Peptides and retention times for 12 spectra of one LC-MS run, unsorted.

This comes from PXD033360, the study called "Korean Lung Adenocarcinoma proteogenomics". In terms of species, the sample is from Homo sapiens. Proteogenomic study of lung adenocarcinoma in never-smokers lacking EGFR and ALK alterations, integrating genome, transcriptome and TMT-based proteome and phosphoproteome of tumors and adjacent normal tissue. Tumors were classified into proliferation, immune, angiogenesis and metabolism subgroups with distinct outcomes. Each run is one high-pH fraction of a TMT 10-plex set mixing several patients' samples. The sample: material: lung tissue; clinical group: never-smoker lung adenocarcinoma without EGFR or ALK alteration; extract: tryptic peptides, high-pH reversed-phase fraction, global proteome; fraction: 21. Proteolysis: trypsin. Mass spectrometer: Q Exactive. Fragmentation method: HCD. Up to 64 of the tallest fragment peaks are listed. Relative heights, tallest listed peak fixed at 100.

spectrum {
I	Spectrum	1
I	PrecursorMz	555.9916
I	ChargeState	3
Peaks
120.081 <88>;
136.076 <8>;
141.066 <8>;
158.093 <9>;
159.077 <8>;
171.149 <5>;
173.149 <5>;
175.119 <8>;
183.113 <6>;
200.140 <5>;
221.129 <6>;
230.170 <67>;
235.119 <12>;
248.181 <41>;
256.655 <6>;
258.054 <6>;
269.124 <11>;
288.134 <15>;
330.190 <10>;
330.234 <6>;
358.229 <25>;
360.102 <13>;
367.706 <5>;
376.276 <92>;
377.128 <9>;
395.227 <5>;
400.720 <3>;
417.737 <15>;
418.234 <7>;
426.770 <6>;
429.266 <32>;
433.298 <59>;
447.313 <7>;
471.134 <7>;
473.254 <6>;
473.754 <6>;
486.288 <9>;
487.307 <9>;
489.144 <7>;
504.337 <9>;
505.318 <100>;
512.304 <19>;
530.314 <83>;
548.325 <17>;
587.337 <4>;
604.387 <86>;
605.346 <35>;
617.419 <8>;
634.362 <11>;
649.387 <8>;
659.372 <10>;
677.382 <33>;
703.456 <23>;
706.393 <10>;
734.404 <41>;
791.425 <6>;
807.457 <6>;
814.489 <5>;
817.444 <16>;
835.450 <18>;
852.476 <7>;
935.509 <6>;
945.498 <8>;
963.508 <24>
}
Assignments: imm. F = 120.081, int(GT-H2O) = 141.066, int(GT) = 159.077, intact tag = 230.170, a(1) = 330.234, b(1) = 358.229, y(1) = 376.276, b(2) = 429.266, y(7)-H2O++ = 486.288, y(2)-H2O = 487.307, y(2) = 505.318, b(3)-H2O = 512.304, b(3) = 530.314, y(3) = 604.387, a(4) = 649.387, b(4)-H2O = 659.372, b(4) = 677.382, y(4) = 703.456, b(5) = 734.404, a(6) = 807.457, y(5)-NH3 = 814.489, b(6)-H2O = 817.444, b(6) = 835.450, a(7) = 935.509, b(7)-H2O = 945.498, b(7) = 963.508
Candidate sequences:
1. [TMT6plex]-QATFGTQVVEK[TMT6plex] [almost certain]
Elution time: 127.2 minutes

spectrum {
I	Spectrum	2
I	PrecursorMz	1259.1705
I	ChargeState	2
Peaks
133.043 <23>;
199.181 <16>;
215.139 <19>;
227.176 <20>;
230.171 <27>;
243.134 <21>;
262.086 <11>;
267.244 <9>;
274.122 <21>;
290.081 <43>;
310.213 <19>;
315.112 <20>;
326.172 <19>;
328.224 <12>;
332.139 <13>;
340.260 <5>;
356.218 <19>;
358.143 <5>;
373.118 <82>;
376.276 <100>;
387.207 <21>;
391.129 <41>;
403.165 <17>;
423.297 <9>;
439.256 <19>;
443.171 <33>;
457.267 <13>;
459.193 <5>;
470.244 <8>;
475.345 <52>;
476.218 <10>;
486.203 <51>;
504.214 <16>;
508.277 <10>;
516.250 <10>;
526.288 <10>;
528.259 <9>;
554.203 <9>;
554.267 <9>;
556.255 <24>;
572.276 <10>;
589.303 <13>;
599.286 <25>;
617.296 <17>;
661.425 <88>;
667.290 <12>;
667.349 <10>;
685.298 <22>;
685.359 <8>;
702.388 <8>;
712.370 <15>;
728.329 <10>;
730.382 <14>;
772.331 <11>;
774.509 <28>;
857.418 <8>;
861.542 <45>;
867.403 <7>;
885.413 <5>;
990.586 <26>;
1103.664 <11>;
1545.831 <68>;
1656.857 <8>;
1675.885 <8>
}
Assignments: imm. C(cam) = 133.043, a(2) = 199.181, int(TL) = 215.139, b(2) = 227.176, intact tag = 230.171, int(LE) = 243.134, int(C[Carbamidomethyl]E-CO) = 262.086, int(LC[Carbamidomethyl]) = 274.122, int(C[Carbamidomethyl]E) = 290.081, int(TLL-H2O) = 310.213, int(PGC[Carbamidomethyl]) = 315.112, int(TLL) = 328.224, int(LLE) = 356.218, int(C[Carbamidomethyl]ET-H2O) = 373.118, y(1) = 376.276, b(3) = 387.207, int(C[Carbamidomethyl]ET) = 391.129, int(LC[Carbamidomethyl]E) = 403.165, int(PGC[Carbamidomethyl]Q) = 443.171, int(ETLL) = 457.267, y(2) = 475.345, int(LC[Carbamidomethyl]ET) = 504.214, b(4) = 516.250, int(PGC[Carbamidomethyl]QL) = 556.255, a(5) = 589.303, b(5)-H2O = 599.286, b(5) = 617.296, y(3) = 661.425, int(PGC[Carbamidomethyl]QLE) = 685.298, a(6) = 702.388, b(6)-H2O = 712.370, b(6) = 730.382, y(4) = 774.509, y(5) = 861.542, y(6) = 990.586, y(7) = 1103.664, y(11) = 1545.831, y(12)-H2O = 1656.857
Candidate sequences:
1. LLC[Carbamidomethyl]ETLLEPGC[Carbamidomethyl]QLESLWVK[TMT6plex] [almost certain]
Elution time: 176.9 minutes

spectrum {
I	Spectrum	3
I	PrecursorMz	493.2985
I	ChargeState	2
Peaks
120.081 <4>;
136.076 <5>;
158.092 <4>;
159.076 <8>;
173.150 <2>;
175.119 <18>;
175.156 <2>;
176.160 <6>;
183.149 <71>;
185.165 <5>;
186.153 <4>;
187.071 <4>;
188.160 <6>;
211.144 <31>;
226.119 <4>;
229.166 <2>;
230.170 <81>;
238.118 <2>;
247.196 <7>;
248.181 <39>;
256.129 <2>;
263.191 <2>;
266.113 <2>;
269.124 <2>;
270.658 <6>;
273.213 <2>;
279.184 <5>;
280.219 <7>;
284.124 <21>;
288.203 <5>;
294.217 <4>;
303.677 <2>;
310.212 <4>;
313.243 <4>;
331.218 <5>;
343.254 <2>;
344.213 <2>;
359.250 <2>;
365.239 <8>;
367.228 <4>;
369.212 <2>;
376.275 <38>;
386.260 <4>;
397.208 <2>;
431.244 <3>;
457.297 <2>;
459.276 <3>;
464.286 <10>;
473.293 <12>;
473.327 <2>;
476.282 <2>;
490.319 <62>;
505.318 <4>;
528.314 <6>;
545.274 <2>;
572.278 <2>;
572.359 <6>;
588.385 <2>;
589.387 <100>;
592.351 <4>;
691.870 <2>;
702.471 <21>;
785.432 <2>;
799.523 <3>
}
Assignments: a(2) = 159.076, int(PI-CO) = 183.149, b(2) = 187.071, int(PI) = 211.144, intact tag = 230.170, a(3) = 256.129, b(3)-H2O = 266.113, b(3) = 284.124, int(PIV) = 310.212, y(1)-NH3 = 359.250, a(4) = 369.212, y(1) = 376.275, b(4) = 397.208, y(2)-NH3 = 473.293, y(2) = 490.319, y(3)-NH3 = 572.359, y(3) = 589.387, y(4) = 702.471, y(5) = 799.523
Candidate sequences:
1. DAPIVNK[TMT6plex] [almost certain]
Elution time: 99.1 minutes

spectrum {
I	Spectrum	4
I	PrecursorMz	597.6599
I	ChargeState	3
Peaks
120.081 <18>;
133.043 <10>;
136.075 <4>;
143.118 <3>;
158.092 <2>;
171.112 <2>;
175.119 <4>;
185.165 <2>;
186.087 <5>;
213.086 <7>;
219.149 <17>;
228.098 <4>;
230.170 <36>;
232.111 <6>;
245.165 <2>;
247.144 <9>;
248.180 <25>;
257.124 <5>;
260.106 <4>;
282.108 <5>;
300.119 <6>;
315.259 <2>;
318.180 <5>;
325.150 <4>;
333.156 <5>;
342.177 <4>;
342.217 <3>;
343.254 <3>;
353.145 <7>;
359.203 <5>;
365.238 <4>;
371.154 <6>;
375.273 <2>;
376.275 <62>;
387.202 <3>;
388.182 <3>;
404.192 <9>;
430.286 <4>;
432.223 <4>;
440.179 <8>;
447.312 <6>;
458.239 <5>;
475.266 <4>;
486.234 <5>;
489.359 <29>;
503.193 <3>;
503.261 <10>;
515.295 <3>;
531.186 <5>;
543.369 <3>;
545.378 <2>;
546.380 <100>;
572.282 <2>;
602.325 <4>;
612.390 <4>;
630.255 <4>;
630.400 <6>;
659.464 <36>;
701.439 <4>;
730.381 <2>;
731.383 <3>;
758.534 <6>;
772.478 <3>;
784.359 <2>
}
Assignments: imm. F = 120.081, imm. C(cam) = 133.043, int(IG-CO) = 143.118, int(AN-CO) = 158.092, int(IG) = 171.112, int(AN) = 186.087, int(PD) = 213.086, a(2) = 219.149, intact tag = 230.170, int(C[Carbamidomethyl]V-CO) = 232.111, b(2) = 247.144, int(ANA) = 257.124, int(C[Carbamidomethyl]V) = 260.106, int(PDS-H2O) = 282.108, int(PDS) = 300.119, b(3) = 318.180, int(FAN) = 333.156, int(APDS) = 371.154, y(1) = 376.275, int(FANA) = 404.192, b(4) = 432.223, a(5) = 475.266, b(5)-NH3 = 486.234, y(2) = 489.359, b(5) = 503.261, int(PDSAC[Carbamidomethyl]) = 531.186, y(3) = 546.380, int(PDSAC[Carbamidomethyl]V) = 630.255, y(4) = 659.464, y(5) = 758.534, b(8)-H2O = 784.359
Candidate sequences:
1. VFANAPDSAC[Carbamidomethyl]VIGLK[TMT6plex] [almost certain]
Elution time: 147.5 minutes

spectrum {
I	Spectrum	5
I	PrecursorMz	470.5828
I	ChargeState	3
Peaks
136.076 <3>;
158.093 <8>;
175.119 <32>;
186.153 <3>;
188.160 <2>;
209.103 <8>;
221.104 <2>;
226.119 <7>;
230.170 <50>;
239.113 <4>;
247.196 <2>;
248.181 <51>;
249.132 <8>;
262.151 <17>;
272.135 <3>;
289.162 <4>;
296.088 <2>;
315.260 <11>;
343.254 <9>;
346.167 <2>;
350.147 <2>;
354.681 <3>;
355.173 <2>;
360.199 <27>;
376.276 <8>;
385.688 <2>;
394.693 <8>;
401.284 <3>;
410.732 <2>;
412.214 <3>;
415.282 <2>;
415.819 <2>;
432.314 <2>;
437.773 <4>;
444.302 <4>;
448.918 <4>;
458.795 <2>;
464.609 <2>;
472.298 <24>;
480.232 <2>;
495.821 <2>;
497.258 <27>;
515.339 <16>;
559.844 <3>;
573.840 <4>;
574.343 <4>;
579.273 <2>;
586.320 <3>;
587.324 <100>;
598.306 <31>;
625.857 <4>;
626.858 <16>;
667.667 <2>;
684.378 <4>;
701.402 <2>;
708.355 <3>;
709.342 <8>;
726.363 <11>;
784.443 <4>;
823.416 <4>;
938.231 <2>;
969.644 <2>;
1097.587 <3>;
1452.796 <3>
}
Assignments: y(1)-NH3 = 158.093, y(1) = 175.119, int(HA) = 209.103, int(TH-H2O) = 221.104, int(PQ) = 226.119, intact tag = 230.170, int(TH) = 239.113, y(4)++ = 249.132, y(2)-NH3 = 272.135, y(2) = 289.162, a(1) = 315.260, b(1) = 343.254, y(6)-H2O++ = 354.681, y(6)-NH3++ = 355.173, y(3) = 360.199, y(7)++ = 412.214, a(2) = 444.302, b(2) = 472.298, y(4)-NH3 = 480.232, y(4) = 497.258, b(3) = 587.324, y(5) = 598.306, b(4) = 684.378, y(6)-H2O = 708.355, y(6)-NH3 = 709.342, y(6) = 726.363, y(7) = 823.416
Candidate sequences:
1. [TMT6plex]-LEDPQTHANR [almost certain]
Elution time: 80.2 minutes

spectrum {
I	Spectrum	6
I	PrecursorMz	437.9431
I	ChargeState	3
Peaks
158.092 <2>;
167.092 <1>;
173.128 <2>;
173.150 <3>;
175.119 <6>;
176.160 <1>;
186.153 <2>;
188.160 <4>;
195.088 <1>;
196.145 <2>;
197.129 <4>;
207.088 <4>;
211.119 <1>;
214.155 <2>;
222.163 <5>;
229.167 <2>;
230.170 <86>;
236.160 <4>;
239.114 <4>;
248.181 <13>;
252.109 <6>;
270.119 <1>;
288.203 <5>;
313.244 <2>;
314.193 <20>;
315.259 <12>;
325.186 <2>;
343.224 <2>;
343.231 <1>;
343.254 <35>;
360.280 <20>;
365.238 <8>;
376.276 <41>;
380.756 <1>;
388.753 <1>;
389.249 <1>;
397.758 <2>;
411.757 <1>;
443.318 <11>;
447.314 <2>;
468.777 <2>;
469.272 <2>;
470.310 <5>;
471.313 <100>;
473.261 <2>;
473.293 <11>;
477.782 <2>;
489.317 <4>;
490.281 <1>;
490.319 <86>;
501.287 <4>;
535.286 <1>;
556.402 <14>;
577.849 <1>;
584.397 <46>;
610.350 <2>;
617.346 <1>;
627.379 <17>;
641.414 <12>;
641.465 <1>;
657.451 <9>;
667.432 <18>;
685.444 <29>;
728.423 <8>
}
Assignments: int(TH-CO) = 211.119, intact tag = 230.170, int(TH) = 239.114, int(HN) = 252.109, y(3)++ = 314.193, a(1) = 315.259, b(1) = 343.254, y(1) = 376.276, b(5)++ = 411.757, a(2) = 443.318, b(6)++ = 468.777, b(2) = 471.313, y(2)-NH3 = 473.293, y(2) = 490.319, a(3) = 556.402, b(3) = 584.397, y(3)-NH3 = 610.350, y(3) = 627.379, a(4) = 657.451, b(4)-H2O = 667.432, b(4) = 685.444, y(4) = 728.423
Candidate sequences:
1. [TMT6plex]-LQLTHNK[TMT6plex] [almost certain]
Elution time: 99.3 minutes

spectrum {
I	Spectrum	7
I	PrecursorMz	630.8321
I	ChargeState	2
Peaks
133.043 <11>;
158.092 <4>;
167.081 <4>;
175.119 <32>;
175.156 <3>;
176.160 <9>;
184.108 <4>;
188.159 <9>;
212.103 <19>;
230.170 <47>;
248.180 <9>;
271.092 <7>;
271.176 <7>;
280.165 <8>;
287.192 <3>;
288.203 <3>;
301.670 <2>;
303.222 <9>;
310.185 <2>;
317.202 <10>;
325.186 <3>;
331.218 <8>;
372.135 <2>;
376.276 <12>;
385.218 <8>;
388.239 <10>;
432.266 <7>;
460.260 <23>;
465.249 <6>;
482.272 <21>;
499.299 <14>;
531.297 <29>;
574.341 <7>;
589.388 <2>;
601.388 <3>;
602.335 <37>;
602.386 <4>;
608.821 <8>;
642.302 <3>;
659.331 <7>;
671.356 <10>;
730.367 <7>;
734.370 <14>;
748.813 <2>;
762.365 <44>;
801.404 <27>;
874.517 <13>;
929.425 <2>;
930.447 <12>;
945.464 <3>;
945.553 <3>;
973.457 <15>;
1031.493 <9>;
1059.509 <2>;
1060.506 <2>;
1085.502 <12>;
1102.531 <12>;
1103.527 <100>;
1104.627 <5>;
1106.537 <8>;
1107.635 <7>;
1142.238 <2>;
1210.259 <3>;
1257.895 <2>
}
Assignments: imm. C(cam) = 133.043, y(1)-NH3 = 158.092, y(1) = 175.119, int(PN-CO) = 184.108, int(PN) = 212.103, intact tag = 230.170, y(2)-NH3 = 271.176, y(2) = 288.203, a(1) = 303.222, int(PNI) = 325.186, b(1) = 331.218, int(C[Carbamidomethyl]PN) = 372.135, y(3)-NH3 = 385.218, a(2) = 432.266, b(2) = 460.260, y(4)-NH3 = 482.272, y(4) = 499.299, b(3) = 531.297, a(4) = 574.341, b(4) = 602.335, y(5)-NH3 = 642.302, y(5) = 659.331, y(6) = 730.367, a(5) = 734.370, b(5) = 762.365, y(7) = 801.404, y(8) = 930.447, a(7) = 945.464, b(7) = 973.457
Candidate sequences:
1. [TMT6plex]-TQ[Deamidated]AAC[Carbamidomethyl]PNIR [almost certain]
Elution time: 91.2 minutes

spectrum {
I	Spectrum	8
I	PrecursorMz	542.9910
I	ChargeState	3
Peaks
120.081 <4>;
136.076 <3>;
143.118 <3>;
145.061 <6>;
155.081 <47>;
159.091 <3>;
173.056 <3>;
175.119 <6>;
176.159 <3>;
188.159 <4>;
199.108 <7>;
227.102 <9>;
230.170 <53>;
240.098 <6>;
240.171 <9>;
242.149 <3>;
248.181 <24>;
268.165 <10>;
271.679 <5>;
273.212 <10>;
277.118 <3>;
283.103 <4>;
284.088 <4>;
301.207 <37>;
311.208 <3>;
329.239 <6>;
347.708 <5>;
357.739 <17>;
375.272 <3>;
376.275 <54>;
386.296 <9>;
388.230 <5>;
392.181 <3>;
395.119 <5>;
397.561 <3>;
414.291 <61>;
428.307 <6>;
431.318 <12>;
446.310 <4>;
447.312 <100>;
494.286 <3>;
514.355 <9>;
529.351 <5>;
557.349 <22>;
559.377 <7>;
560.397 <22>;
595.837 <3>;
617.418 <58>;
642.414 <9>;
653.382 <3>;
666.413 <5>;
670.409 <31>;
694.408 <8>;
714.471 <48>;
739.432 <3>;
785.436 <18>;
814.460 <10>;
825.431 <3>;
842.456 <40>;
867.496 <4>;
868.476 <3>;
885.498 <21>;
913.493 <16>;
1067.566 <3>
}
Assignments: int(N[Deamidated]G-CO) = 145.061, int(PG) = 155.081, int(N[Deamidated]G) = 173.056, intact tag = 230.170, int(LQ) = 242.149, int(PGI) = 268.165, a(1) = 273.212, b(1) = 301.207, y(5)++ = 357.739, y(1) = 376.275, a(2) = 386.296, b(2) = 414.291, y(2) = 447.312, a(3) = 514.355, y(3) = 560.397, y(4) = 617.418, a(4) = 642.414, b(4)-NH3 = 653.382, b(4) = 670.409, y(5) = 714.471, b(5) = 785.436, a(6) = 814.460, b(6)-NH3 = 825.431, b(6) = 842.456, a(7) = 885.498, b(7) = 913.493, b(9) = 1067.566
Candidate sequences:
1. [TMT6plex]-ALQQN[Deamidated]GAPGIAK[TMT6plex] [almost certain]
Elution time: 122.4 minutes

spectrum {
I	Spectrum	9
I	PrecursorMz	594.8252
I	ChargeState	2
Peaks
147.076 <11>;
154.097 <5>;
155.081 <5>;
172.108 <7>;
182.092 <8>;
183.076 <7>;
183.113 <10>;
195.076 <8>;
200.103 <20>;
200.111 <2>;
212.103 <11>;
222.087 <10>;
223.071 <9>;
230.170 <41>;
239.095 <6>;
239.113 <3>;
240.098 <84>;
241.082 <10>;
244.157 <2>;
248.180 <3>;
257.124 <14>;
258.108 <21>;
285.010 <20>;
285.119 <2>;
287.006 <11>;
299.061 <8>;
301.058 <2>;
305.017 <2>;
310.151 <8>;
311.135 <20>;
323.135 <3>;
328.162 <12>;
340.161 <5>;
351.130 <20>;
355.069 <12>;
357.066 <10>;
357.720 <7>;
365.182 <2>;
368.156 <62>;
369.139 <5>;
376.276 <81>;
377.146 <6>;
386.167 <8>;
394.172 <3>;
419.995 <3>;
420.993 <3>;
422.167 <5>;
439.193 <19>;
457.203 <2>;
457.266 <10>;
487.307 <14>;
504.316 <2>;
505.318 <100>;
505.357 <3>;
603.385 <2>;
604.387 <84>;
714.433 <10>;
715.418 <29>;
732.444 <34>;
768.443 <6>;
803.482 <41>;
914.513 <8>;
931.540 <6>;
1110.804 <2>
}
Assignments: int(QA-CO) = 172.108, int(QA) = 200.103, intact tag = 230.170, b(2)-H2O = 240.098, b(2)-NH3 = 241.082, int(QQ) = 257.124, b(2) = 258.108, int(QQA) = 328.162, y(4)-H2O++ = 357.720, b(3)-H2O = 368.156, b(3)-NH3 = 369.139, y(1) = 376.276, b(3) = 386.167, b(4)-H2O = 439.193, b(4) = 457.203, y(6)-H2O++ = 457.266, y(2)-H2O = 487.307, y(2) = 505.318, y(3) = 604.387, y(4)-H2O = 714.433, y(4)-NH3 = 715.418, y(4) = 732.444, y(5) = 803.482, y(6)-NH3 = 914.513, y(6) = 931.540
Candidate sequences:
1. EQQAQVEK[TMT6plex] [almost certain]
Elution time: 75.5 minutes

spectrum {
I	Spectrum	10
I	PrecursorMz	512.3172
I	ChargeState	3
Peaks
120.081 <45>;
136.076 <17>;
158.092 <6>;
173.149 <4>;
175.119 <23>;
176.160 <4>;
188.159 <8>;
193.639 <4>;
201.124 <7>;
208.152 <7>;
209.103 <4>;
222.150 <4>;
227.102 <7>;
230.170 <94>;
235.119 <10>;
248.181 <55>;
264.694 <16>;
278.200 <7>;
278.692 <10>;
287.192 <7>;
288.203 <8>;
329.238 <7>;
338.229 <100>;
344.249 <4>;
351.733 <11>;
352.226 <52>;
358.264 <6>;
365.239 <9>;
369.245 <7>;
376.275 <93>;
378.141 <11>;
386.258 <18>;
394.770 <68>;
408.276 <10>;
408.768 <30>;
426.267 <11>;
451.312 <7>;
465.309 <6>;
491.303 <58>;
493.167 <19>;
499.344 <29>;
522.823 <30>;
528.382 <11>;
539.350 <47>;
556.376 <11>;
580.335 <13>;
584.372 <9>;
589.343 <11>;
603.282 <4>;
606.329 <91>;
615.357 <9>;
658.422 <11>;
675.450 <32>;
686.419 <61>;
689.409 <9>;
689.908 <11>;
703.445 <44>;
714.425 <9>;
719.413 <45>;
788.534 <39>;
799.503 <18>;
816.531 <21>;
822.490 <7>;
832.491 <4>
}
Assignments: imm. F = 120.081, b(1)++ = 193.639, b(2)++ = 222.150, intact tag = 230.170, b(3)++ = 278.692, b(4)++ = 352.226, y(1)-H2O = 358.264, y(1) = 376.275, b(5)++ = 408.768, b(2)-NH3 = 426.267, b(6)++ = 465.309, y(2) = 491.303, b(7)++ = 522.823, a(3) = 528.382, b(3)-NH3 = 539.350, b(3) = 556.376, b(8)++ = 580.335, y(3) = 606.329, a(4) = 675.450, b(4)-NH3 = 686.419, b(4) = 703.445, y(4) = 719.413, a(5) = 788.534, b(5)-NH3 = 799.503, b(5) = 816.531, y(5) = 832.491
Candidate sequences:
1. [TMT6plex]-RGLFIIDDK[TMT6plex] [almost certain]
Elution time: 142.7 minutes

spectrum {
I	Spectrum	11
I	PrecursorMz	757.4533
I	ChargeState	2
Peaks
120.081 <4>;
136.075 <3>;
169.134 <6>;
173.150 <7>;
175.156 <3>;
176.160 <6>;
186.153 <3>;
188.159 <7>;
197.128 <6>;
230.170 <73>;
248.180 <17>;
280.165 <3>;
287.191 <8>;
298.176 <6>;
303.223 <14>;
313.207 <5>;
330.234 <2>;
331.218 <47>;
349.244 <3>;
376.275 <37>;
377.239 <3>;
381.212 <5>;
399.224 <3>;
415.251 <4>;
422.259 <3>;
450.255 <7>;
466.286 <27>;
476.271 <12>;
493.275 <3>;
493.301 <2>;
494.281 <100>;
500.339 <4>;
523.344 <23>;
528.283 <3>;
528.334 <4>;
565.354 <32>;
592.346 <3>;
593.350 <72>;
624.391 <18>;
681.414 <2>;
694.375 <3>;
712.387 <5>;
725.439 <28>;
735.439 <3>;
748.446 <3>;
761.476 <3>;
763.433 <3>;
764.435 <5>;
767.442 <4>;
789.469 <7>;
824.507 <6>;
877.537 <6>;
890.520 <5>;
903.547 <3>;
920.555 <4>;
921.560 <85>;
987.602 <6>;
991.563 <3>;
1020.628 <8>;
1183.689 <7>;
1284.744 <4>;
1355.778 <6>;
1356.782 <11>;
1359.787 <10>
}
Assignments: imm. F = 120.081, imm. Y = 136.075, int(VP-CO) = 169.134, int(VP) = 197.128, intact tag = 230.170, int(PVT-H2O) = 280.165, int(PVT) = 298.176, a(1) = 303.223, b(1) = 331.218, y(1) = 376.275, int(PVTT) = 399.224, a(2) = 466.286, b(2)-H2O = 476.271, b(2) = 494.281, y(2) = 523.344, a(3) = 565.354, y(8)++ = 592.346, b(3) = 593.350, y(3) = 624.391, y(4) = 725.439, prec-H2O++ = 748.446, a(5) = 761.476, b(5) = 789.469, y(5) = 824.507, b(6) = 890.520, y(6)-H2O = 903.547, y(6) = 921.560, b(7) = 991.563, y(7) = 1020.628, y(8) = 1183.689
Candidate sequences:
1. [TMT6plex]-TYVPVTTFK[TMT6plex] [almost certain]
Elution time: 146.3 minutes

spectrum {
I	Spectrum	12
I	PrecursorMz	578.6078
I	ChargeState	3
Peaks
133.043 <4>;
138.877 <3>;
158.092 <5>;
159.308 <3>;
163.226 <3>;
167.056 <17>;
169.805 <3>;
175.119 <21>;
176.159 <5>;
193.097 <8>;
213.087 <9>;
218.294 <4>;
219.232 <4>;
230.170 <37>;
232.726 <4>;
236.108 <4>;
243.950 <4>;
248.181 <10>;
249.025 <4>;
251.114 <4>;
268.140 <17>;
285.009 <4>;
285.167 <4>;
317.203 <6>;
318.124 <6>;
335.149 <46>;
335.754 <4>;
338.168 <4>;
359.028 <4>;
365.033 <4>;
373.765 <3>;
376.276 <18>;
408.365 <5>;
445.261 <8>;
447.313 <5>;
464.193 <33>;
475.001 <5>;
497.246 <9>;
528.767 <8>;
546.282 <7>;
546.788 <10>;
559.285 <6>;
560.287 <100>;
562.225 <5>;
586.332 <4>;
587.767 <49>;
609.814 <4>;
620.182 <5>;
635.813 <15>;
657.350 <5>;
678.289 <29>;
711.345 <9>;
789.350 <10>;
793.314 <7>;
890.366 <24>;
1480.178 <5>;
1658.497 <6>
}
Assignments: imm. C(cam) = 133.043, y(1)-NH3 = 158.092, y(1) = 175.119, int(PD) = 213.087, intact tag = 230.170, int(QR) = 285.167, b(1) = 317.203, y(2)-NH3 = 318.124, y(2) = 335.149, b(3) = 445.261, y(3) = 464.193, int(DQRP) = 497.246, b(8)++ = 528.767, b(4) = 560.287, y(9)++ = 587.767, b(10)++ = 635.813, y(5) = 678.289, y(6) = 793.314, y(7) = 890.366
Candidate sequences:
1. [TMT6plex]-SAGDQRPDVDEC[Carbamidomethyl]R [almost certain]
Elution time: 77.5 minutes